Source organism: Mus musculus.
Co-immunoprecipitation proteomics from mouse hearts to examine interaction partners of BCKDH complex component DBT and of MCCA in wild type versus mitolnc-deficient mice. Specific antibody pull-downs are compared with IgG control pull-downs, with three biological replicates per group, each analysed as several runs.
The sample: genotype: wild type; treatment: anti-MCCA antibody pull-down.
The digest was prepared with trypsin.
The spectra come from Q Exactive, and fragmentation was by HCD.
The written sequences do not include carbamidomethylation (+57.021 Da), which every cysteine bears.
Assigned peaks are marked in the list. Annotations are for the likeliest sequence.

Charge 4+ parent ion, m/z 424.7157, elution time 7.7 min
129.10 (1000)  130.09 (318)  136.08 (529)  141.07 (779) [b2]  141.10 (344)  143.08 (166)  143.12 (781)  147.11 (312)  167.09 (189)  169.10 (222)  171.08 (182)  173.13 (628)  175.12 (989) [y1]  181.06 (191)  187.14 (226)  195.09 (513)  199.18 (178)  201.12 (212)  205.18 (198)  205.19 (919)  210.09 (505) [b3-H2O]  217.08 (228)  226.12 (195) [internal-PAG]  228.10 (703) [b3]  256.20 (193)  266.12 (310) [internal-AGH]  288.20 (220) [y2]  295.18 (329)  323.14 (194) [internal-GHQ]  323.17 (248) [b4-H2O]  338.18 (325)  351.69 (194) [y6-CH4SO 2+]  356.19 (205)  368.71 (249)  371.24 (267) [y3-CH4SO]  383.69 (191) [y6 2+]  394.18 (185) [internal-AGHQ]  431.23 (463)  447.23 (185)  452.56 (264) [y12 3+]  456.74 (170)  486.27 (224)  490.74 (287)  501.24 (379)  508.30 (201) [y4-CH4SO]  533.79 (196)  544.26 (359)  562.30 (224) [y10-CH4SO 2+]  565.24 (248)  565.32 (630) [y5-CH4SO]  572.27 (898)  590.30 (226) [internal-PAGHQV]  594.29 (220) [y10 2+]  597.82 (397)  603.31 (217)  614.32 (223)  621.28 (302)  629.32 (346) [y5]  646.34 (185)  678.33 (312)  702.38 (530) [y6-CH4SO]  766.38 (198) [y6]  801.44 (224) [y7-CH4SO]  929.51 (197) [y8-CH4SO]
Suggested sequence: [Delta:H(2)C(2)]-GGSLPAGHQVHGHM[Oxidation]LR (confidence 80%)